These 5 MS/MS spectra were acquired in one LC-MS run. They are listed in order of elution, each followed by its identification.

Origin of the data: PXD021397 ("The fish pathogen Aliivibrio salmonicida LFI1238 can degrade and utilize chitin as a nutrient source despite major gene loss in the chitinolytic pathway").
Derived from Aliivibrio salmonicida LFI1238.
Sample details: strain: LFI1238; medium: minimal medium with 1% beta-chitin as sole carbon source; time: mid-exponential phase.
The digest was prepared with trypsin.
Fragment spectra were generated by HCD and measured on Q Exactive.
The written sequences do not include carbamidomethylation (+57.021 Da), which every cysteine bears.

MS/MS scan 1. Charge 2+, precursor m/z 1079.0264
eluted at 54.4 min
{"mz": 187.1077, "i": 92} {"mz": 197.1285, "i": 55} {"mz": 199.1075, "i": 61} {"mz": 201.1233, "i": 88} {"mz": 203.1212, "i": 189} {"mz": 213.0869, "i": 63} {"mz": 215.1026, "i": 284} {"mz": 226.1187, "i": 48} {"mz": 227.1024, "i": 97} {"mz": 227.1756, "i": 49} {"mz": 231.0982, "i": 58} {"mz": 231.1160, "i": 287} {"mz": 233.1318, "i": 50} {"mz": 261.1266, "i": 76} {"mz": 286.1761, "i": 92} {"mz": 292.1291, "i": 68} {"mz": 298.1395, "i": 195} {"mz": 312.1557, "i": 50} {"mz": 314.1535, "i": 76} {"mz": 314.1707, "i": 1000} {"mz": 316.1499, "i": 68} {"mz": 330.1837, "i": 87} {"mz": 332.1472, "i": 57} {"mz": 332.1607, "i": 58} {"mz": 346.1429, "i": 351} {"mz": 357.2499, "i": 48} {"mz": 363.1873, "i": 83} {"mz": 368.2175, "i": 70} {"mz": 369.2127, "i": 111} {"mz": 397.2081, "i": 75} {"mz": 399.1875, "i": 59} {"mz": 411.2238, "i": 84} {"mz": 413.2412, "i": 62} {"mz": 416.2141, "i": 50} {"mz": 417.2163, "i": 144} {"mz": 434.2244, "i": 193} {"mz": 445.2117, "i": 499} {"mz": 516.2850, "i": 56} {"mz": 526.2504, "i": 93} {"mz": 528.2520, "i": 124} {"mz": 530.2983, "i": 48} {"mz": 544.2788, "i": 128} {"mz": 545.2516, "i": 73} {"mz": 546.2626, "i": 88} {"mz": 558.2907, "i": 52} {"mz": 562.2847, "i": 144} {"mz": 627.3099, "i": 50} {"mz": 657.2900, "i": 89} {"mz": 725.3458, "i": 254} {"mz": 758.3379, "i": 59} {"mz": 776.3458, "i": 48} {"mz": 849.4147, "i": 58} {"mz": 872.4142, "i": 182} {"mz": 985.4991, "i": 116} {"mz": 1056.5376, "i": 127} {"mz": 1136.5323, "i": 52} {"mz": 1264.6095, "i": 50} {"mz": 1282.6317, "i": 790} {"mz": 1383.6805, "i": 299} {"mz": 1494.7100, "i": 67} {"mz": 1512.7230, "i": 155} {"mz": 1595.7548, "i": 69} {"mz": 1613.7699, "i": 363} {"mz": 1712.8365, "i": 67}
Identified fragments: 363.1873 -> y3 +TDK, 434.2244 -> y4 +A, 562.2847 -> y5 +Q, 725.3458 -> y6 +Y, 872.4142 -> y7 +F, 985.4991 -> y8 +L, 1056.5376 -> y9 +A, 1282.6317 -> y11 +PE, 1383.6805 -> y12 +T, 1512.7230 -> y13 +E, 1613.7699 -> y14 +T, 1712.8365 -> y15 +V, 215.1026 -> b2 +VD, 314.1707 -> b3 +V, 445.2117 -> b4 +M, 544.2788 -> b5 +V, 1595.7548 -> b14, 416.2141 -> y4-18, 545.2516 -> y5-17, 1264.6095 -> y11-18, 1494.7100 -> y13-18, 187.1077 -> a2, 286.1761 -> a3, 417.2163 -> a4, 516.2850 -> a5, 199.1075 -> int(TP), 201.1233 -> int(VT), 203.1212 -> int(VM-28), 213.0869 -> int(TE-18), 227.1024 -> int(PE), 231.0982 -> int(TE), 231.1160 -> int(VM), 292.1291 -> int(YQ), 298.1395 -> int(PEA), 330.1837 -> int(VMV), 332.1472 -> int(TET), 346.1429 -> int(DVM), 399.1875 -> int(TPEA), 411.2238 -> int(PEAL), 558.2907 -> int(PEALF)
Best candidate: VDVMVTETPEALFYQATDK (confidence 99%)
Share of listed intensity explained: 82%
Precursor neutral mass: 2156.038 Da

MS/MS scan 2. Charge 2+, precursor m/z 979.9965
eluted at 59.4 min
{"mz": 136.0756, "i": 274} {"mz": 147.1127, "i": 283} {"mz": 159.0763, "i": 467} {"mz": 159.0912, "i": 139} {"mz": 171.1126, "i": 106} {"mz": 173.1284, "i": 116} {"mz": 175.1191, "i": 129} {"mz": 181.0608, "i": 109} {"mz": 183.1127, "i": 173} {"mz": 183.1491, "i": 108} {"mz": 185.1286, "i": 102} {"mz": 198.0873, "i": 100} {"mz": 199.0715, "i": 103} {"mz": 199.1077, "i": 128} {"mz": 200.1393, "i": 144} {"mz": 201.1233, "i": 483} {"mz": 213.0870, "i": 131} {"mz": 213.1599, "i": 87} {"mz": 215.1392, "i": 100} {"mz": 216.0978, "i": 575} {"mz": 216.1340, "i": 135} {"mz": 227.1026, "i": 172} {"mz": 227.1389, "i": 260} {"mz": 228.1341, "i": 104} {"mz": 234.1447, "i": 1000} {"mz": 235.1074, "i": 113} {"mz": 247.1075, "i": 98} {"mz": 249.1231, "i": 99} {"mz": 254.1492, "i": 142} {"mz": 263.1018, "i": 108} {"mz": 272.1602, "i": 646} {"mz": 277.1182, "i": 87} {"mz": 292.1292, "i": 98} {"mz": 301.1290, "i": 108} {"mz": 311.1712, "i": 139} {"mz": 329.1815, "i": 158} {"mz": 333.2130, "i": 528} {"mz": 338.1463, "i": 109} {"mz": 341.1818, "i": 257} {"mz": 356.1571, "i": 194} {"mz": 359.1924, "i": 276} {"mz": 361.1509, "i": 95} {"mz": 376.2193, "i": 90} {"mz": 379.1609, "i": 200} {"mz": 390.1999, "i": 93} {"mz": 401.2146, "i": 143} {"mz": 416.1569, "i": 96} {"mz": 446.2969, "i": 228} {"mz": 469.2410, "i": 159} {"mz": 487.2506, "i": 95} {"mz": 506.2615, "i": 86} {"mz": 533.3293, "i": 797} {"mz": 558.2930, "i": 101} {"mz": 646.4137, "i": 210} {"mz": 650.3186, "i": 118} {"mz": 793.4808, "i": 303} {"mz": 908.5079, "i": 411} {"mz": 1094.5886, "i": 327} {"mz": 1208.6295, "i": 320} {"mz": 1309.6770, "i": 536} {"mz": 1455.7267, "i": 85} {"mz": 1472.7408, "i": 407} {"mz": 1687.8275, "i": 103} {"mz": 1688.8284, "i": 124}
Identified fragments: 147.1127 -> y1 +K, 234.1447 -> y2 +S, 333.2130 -> y3 +V, 446.2969 -> y4 +L, 533.3293 -> y5 +S, 646.4137 -> y6 +I, 793.4808 -> y7 +F, 908.5079 -> y8 +D, 1094.5886 -> y9 +W, 1208.6295 -> y10 +N, 1309.6770 -> y11 +T, 1472.7408 -> y12 +Y, 1687.8275 -> y14 +SQ, 159.0763 -> b2 +SA, 272.1602 -> b3 +L, 359.1924 -> b4 +S, 487.2506 -> b5 +Q, 650.3186 -> b6 +Y, 216.1340 -> y2-18, 1455.7267 -> y12-17, 254.1492 -> b3-18, 341.1818 -> b4-18, 469.2410 -> b5-18, 173.1284 -> int(LS-28), 183.1127 -> int(LS-18), 185.1286 -> int(AL), 198.0873 -> int(SQ-18), 201.1233 -> int(LS), 213.1599 -> int(LV), 216.0978 -> int(SQ), 235.1074 -> int(DF-28), 263.1018 -> int(DF), 292.1292 -> int(QY), 301.1290 -> int(NW), 311.1712 -> int(LSQ-18), 329.1815 -> int(LSQ), 361.1509 -> int(SQY-18), 379.1609 -> int(SQY), 416.1569 -> int(NWD), 136.0756 -> immonium Y, 159.0912 -> immonium W, 1688.8284 -> y14+i
Best candidate: SALSQYTNWDFISLVSK (confidence 99%)
Share of listed intensity explained: 81%
Precursor neutral mass: 1957.978 Da

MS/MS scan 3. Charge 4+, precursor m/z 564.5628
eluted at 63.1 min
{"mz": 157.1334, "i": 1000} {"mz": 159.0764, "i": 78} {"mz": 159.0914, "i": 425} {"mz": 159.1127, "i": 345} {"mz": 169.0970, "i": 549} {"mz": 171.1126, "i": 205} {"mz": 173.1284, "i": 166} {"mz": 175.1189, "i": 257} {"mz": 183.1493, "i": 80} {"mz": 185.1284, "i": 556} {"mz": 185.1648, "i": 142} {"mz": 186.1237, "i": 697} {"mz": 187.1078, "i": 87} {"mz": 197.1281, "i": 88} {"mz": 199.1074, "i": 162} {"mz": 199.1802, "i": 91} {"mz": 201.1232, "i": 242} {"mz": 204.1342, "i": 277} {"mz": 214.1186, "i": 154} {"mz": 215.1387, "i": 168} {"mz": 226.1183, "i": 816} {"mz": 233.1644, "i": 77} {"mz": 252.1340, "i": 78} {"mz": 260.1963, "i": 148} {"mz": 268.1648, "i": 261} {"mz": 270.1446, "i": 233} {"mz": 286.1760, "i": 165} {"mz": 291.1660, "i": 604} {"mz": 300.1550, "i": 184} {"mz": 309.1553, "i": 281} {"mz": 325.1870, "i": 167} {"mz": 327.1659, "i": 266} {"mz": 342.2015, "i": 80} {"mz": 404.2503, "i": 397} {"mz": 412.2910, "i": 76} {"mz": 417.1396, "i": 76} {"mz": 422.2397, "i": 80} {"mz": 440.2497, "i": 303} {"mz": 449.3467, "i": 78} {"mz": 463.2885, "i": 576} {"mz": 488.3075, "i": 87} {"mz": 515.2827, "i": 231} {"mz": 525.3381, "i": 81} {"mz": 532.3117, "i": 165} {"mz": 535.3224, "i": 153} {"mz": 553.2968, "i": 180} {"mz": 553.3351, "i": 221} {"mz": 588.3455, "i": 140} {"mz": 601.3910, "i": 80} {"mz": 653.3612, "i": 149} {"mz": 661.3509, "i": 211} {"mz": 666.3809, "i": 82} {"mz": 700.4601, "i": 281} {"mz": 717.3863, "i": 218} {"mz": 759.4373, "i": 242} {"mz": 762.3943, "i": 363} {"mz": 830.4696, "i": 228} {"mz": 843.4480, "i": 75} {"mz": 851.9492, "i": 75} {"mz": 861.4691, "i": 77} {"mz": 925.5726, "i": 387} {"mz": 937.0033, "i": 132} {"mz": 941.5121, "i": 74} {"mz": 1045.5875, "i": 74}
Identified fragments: 204.1342 -> y2 +GK, 291.1660 -> y3 +S, 404.2503 -> y4 +L, 532.3117 -> y5 +Q, 661.3509 -> y6 +E, 762.3943 -> y7 +T, 861.4691 -> y8 +V, 1045.5875 -> y10 +AL, 851.9492 -> y15^2, 937.0033 -> y17^2 +AV, 185.1284 -> b2 +AI, 286.1760 -> b3 +T, 553.3351 -> b6 +PAV, 186.1237 -> y2-18, 187.1078 -> y2-17, 515.2827 -> y5-17, 268.1648 -> b3-18, 535.3224 -> b6-18, 157.1334 -> a2, 525.3381 -> a6, 252.1340 -> int(TPA-18), 270.1446 -> int(TPA), 412.2910 -> int(KALV), 417.1396 -> int(WDD), 159.0914 -> immonium W
Best candidate: AITPAVWDDLKALVTEQLSGK (confidence 99%)
Share of listed intensity explained: 46%
Precursor neutral mass: 2254.222 Da
Probable co-eluting peptide: NVPQTLIPQVIDLLK, 3+, precursor 564.34. Ions: 214.1186 -> b2, 260.1963 -> y2, 488.3075 -> y4, 601.3910 -> y5, 653.3612 -> b6, 700.4601 -> y6, 925.5726 -> y8

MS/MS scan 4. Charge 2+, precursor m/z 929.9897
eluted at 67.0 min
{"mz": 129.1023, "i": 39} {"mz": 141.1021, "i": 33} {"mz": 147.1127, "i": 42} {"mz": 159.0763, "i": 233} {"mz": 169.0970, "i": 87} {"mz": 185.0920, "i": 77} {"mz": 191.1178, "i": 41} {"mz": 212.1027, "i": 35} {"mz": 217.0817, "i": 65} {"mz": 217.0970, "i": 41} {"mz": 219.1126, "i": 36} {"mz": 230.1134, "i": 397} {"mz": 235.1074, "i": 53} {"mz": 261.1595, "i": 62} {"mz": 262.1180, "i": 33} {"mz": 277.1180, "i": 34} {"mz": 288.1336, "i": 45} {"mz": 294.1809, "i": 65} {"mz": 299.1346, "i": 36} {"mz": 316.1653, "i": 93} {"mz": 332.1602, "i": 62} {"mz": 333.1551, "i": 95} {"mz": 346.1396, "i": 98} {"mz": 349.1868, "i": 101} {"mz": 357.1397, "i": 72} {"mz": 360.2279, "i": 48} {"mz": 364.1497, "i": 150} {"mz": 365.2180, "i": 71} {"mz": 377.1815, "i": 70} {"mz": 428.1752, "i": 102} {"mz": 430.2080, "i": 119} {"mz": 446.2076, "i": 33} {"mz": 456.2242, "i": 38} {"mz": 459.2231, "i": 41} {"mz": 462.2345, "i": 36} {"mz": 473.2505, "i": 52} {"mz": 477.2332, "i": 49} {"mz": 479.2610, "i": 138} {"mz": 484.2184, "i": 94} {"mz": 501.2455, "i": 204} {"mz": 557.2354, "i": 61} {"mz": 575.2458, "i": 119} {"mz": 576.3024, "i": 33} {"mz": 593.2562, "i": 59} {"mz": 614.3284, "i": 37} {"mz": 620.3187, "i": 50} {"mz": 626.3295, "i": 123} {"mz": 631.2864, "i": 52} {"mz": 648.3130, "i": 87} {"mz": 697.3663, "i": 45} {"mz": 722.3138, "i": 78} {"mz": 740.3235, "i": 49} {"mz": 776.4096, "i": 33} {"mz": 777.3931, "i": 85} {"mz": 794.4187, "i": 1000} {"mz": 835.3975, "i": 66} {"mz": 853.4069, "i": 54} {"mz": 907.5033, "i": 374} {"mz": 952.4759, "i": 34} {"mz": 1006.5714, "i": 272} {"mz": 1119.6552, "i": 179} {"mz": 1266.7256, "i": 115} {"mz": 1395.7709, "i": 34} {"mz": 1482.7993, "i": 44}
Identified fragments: 147.1127 -> y1 +K, 294.1809 -> y2 +F, 365.2180 -> y3 +A, 479.2610 -> y4 +N, 626.3295 -> y5 +F, 697.3663 -> y6 +A, 794.4187 -> y7 +P, 907.5033 -> y8 +I, 1006.5714 -> y9 +V, 1119.6552 -> y10 +L, 1266.7256 -> y11 +F, 1395.7709 -> y12 +E, 1482.7993 -> y13 +S, 159.0763 -> b2 +TG, 230.1134 -> b3 +A, 377.1815 -> b4 +F, 593.2562 -> b6 +SE, 740.3235 -> b7 +F, 853.4069 -> b8 +L, 952.4759 -> b9 +V, 129.1023 -> y1-18, 462.2345 -> y4-17, 777.3931 -> y7-17, 212.1027 -> b3-18, 446.2076 -> b5-18, 575.2458 -> b6-18, 722.3138 -> b7-18, 835.3975 -> b8-18, 349.1868 -> a4, 141.1021 -> int(PA-28), 169.0970 -> int(PA), 191.1178 -> int(AF-28), 217.0817 -> int(SE), 217.0970 -> int(FS-18), 219.1126 -> int(AF), 235.1074 -> int(FS), 261.1595 -> int(FL), 262.1180 -> int(FN), 277.1180 -> int(EF), 316.1653 -> int(PAF), 333.1551 -> int(AFN), 346.1396 -> int(FSE-18), 360.2279 -> int(FLV), 364.1497 -> int(FSE), 430.2080 -> int(PAFN), 477.2332 -> int(SEFL), 501.2455 -> int(PAFNA), 648.3130 -> int(PAFNAF)
Best candidate: TGAFSEFLVIPAFNAFK (confidence 99%)
Share of listed intensity explained: 86%
Precursor neutral mass: 1857.965 Da

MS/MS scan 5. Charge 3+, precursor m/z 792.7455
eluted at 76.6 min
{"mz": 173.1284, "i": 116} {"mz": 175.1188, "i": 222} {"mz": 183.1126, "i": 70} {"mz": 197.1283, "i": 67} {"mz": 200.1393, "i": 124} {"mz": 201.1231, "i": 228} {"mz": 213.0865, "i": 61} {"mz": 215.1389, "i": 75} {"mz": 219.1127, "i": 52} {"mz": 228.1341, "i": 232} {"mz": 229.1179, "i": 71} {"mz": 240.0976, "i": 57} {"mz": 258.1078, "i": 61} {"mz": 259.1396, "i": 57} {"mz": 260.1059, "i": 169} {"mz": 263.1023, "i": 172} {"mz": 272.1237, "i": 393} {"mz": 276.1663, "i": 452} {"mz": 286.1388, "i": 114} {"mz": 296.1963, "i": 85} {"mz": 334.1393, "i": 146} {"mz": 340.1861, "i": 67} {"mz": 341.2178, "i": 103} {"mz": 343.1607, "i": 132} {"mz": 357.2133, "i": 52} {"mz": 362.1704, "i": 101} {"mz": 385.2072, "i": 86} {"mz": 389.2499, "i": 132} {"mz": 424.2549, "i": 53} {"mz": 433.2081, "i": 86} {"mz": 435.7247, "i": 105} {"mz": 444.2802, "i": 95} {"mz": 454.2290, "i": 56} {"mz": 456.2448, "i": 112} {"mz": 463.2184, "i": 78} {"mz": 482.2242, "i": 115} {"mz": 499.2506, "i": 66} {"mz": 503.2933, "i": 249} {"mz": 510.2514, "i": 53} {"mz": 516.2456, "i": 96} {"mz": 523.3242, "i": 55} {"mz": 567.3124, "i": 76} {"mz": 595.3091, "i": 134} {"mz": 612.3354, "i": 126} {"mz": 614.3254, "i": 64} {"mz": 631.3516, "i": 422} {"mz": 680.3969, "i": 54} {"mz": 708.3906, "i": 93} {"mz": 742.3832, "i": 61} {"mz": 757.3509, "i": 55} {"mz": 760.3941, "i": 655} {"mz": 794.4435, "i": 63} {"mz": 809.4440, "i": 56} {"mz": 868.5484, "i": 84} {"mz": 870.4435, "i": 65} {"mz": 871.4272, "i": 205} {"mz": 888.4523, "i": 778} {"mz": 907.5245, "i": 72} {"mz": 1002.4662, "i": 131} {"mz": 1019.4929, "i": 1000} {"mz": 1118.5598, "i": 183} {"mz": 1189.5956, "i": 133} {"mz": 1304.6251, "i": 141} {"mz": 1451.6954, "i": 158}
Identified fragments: 175.1188 -> y1 +R, 276.1663 -> y2 +T, 389.2499 -> y3 +I, 503.2933 -> y4 +N, 631.3516 -> y5 +Q, 760.3941 -> y6 +E, 888.4523 -> y7 +Q, 1019.4929 -> y8 +M, 510.2514 -> y8^2, 1118.5598 -> y9 +V, 1189.5956 -> y10 +A, 1304.6251 -> y11 +D, 1451.6954 -> y12 +F, 272.1237 -> b3 +GVD, 385.2072 -> b4 +L, 499.2506 -> b5 +N, 612.3354 -> b6 +L, 259.1396 -> y2-17, 614.3254 -> y5-17, 742.3832 -> y6-18, 870.4435 -> y7-18, 871.4272 -> y7-17, 435.7247 -> y7-18^2, 1002.4662 -> y8-17, 482.2242 -> b5-17, 708.3906 -> b7-17, 809.4440 -> b8-17, 907.5245 -> b9-18, 357.2133 -> a4, 173.1284 -> int(TV-28), 183.1126 -> int(TV-18), 197.1283 -> int(LT-18), 200.1393 -> int(LN-28), 201.1231 -> int(TV), 215.1389 -> int(LT), 228.1341 -> int(LN), 229.1179 -> int(DL), 240.0976 -> int(QE-18), 258.1078 -> int(QE), 260.1059 -> int(MQ), 263.1023 -> int(FD), 286.1388 -> int(DAV), 334.1393 -> int(FDA), 341.2178 -> int(LNL), 343.1607 -> int(DLN), 362.1704 -> int(VFD), 433.2081 -> int(VFDA), 456.2448 -> int(DLNL), 463.2184 -> int(TVFD)
Best candidate: GVDLNLLTVFDAVMQEQNITR (confidence 99%)
Share of listed intensity explained: 89%
Precursor neutral mass: 2375.215 Da